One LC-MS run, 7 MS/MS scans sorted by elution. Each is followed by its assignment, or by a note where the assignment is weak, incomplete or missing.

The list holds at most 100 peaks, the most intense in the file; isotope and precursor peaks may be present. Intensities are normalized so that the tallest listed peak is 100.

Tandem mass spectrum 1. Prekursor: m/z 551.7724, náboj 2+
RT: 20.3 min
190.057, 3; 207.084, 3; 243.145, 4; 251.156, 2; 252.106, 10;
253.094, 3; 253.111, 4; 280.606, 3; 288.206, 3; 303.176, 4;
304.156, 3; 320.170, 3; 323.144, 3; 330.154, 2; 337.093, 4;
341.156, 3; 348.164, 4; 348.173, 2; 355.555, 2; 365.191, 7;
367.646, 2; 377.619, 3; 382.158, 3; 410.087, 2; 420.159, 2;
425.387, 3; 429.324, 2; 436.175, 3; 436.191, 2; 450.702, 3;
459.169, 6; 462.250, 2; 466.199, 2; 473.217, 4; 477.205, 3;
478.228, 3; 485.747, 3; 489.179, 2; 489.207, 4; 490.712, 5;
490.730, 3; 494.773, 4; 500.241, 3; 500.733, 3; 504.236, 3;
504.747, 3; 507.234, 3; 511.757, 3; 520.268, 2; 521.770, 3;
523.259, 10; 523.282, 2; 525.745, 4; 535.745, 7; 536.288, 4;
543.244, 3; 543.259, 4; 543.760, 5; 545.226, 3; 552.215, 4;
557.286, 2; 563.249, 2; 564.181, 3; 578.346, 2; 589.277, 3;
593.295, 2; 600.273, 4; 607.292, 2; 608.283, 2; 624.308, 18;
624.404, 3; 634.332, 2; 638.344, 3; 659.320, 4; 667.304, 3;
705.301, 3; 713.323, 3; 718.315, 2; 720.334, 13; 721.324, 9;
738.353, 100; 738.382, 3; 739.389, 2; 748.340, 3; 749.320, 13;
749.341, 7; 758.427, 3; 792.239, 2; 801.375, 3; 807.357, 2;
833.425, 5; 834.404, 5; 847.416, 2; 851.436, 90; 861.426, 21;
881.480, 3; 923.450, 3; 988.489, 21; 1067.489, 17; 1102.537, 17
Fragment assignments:
y(6)	738.35
y(7) +L	851.44
y(8) +H	988.49
b(2) +NH	252.11
b(3) +L	365.19
y(6)-NH3	721.32
y(7)-H2O	833.43
y(7)-NH3	834.40
y(8)-H2O²⁺	485.75
b(3)-NH3	348.16
precursor-NH3²⁺	543.26
precursor	1102.54
precursor-NH3²⁺ isotope	543.76
Call: NHLTKC[+57.0215]SSR - 25%

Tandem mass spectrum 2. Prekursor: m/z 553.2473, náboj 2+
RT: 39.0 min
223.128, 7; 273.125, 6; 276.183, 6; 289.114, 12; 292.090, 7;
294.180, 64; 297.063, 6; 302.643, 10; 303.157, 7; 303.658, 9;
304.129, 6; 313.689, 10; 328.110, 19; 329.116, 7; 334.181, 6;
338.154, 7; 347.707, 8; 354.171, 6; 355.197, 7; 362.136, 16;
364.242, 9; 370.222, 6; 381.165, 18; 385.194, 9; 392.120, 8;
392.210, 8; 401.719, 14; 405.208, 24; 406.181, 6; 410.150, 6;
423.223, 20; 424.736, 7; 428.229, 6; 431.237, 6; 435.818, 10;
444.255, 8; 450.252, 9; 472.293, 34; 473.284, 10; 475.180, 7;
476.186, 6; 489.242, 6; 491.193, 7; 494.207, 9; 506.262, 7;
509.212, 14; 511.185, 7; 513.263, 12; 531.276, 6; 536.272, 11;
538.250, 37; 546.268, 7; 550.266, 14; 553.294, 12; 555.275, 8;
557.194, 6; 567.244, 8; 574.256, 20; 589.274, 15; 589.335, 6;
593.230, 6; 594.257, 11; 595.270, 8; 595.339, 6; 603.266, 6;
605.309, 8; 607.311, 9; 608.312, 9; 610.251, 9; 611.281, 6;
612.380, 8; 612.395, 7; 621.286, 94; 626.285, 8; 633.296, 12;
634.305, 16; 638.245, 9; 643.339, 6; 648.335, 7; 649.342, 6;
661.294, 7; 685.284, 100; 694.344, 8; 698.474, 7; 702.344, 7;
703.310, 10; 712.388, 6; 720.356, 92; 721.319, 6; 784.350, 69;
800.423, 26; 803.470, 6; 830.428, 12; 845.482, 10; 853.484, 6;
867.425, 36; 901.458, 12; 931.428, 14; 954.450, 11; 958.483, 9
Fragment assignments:
y(2) +FK	294.18
y(3) +E	423.22
y(4) +D	538.25
y(5) +M[+15.9949]	685.28
y(6) +V	784.35
y(7) +F	931.43
y(3)-H2O	405.21
y(5)-CH4SO	621.29
y(6)-CH4SO	720.36
y(7)-CH4SO	867.43
y(8)-CH4SO	954.45
b(3)-H2O	304.13
internal-VM[+15.9949]D	362.14
Call: SSFVM[+15.9949]DEFK - 95%
Elemental formula: C49H72N10O17S
Precursor error: +0.3 ppm
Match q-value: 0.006
Order not fixed by the main ion series: F8-K9

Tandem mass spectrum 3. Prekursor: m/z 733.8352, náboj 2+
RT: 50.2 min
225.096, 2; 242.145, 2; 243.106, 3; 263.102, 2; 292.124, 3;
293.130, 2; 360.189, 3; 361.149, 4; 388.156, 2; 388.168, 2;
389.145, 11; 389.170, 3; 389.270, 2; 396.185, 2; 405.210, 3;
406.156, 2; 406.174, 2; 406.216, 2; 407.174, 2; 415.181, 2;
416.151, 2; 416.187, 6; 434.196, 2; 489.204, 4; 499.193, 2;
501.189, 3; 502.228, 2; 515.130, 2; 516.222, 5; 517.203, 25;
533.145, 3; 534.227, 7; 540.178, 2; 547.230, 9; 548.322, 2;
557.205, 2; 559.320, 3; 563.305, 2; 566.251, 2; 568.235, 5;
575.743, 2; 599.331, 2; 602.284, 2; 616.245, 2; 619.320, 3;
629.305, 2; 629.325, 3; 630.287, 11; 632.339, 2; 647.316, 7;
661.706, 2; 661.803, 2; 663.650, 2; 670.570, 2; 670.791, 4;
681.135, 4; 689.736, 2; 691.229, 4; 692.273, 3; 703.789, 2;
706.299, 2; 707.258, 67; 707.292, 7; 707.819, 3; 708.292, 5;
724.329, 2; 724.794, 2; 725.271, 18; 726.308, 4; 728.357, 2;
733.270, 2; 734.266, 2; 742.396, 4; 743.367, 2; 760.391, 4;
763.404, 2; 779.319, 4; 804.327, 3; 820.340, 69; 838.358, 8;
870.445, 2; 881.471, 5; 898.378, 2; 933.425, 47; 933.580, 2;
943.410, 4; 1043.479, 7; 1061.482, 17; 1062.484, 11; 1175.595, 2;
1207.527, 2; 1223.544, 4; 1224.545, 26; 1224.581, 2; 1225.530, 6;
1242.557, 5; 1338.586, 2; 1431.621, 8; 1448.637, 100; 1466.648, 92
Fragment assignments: -
Call: no peptide assigned

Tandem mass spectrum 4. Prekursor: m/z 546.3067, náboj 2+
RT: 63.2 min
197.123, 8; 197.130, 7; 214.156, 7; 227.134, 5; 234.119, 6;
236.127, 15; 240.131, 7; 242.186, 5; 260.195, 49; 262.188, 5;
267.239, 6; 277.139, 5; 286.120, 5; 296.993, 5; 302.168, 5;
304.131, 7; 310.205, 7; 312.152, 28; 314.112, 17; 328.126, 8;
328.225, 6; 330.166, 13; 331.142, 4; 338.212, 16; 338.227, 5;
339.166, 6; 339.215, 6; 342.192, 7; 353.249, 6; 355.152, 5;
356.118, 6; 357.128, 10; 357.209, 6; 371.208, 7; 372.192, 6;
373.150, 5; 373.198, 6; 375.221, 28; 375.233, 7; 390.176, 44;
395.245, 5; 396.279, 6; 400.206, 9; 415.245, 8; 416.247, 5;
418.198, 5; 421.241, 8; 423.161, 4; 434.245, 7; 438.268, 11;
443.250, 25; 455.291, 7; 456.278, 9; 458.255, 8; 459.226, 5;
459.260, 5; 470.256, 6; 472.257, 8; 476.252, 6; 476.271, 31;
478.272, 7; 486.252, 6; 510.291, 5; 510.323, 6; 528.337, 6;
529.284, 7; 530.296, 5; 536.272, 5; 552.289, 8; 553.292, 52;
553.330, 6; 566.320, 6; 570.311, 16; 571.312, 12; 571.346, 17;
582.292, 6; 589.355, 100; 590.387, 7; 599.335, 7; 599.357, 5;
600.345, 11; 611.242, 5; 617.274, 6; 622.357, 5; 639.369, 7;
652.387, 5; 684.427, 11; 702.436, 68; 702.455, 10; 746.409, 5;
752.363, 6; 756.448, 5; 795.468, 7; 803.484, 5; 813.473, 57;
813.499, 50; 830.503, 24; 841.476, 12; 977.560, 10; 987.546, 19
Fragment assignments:
y(2) +IK	260.20
y(3) +D	375.22
y(4) +T	476.27
y(5) +L	589.36
y(6) +I	702.44
y(7) +Q	830.50
y(8) +F	977.56
b(3) +NFQ	390.18
y(2)-H2O	242.19
y(3)-H2O	357.21
y(4)-H2O	458.26
y(5)-H2O	571.35
y(6)-H2O	684.43
y(7)-NH3	813.47
b(3)-NH3	373.15
a(2)	234.12
internal-LTD-H2O	312.15
internal-LTD	330.17
internal-ILTD	443.25
internal-QILT	456.28
Call: NFQILTDIK - 99%
Elemental formula: C50H82N12O15
Precursor error: -3.1 ppm
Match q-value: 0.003
Order not fixed by the main ion series: I8-K9

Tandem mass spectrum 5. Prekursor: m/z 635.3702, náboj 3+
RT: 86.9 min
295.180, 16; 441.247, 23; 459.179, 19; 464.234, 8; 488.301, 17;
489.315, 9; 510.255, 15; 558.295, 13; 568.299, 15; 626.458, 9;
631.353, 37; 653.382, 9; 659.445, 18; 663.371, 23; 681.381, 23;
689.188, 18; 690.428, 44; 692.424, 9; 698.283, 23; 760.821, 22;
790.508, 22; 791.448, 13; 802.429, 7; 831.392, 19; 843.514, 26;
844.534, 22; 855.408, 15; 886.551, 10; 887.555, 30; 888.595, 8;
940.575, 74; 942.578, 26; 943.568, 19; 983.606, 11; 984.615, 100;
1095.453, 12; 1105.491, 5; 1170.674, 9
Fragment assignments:
y(9)	843.51
y(10) +P	940.58
b(5)	441.25
b(13)²⁺	631.35
Call: VAQAAAHTLTPVTLVLGGGK - 50%

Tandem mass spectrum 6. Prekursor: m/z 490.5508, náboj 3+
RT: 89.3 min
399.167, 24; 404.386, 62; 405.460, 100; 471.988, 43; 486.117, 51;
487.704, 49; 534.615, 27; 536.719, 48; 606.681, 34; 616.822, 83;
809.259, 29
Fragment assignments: -
Call: unidentified

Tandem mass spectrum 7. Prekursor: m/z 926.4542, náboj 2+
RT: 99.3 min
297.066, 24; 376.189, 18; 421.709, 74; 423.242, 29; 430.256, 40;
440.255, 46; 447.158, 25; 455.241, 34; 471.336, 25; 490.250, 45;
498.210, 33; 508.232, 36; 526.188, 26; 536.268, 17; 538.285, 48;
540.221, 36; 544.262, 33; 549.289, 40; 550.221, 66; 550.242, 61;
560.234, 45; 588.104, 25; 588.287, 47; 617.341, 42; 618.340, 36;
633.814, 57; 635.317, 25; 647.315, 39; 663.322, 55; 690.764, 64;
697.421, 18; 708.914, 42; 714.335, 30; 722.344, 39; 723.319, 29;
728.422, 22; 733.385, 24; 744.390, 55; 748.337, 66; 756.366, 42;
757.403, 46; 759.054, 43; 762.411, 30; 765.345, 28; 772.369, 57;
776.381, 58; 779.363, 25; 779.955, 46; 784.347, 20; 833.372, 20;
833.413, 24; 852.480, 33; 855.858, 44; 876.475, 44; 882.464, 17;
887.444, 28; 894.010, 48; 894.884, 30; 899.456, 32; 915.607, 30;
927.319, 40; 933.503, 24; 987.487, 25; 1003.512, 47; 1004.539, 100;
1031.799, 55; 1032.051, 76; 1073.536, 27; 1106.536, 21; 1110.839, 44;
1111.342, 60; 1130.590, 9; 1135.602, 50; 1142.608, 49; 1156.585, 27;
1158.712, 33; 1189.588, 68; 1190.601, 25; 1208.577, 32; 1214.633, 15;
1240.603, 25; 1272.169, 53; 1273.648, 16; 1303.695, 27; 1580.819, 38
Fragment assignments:
y(4)	536.27
y(5) +W	722.34
y(8) +PAI	1003.51
y(9) +W	1189.59
y(12) +MFL	1580.82
b(5)	550.24
b(6) +L	663.32
b(10)	1130.59
y(9) isotope	1190.60
Call: DGVMFLWPAIWEYPK - 50%

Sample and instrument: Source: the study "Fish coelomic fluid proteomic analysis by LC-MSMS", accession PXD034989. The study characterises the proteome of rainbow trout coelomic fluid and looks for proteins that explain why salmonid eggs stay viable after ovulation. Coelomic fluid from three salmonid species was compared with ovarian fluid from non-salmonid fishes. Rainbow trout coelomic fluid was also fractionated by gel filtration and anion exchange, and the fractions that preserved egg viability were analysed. Digestion was done with trypsin. Run on timsTOF Pro.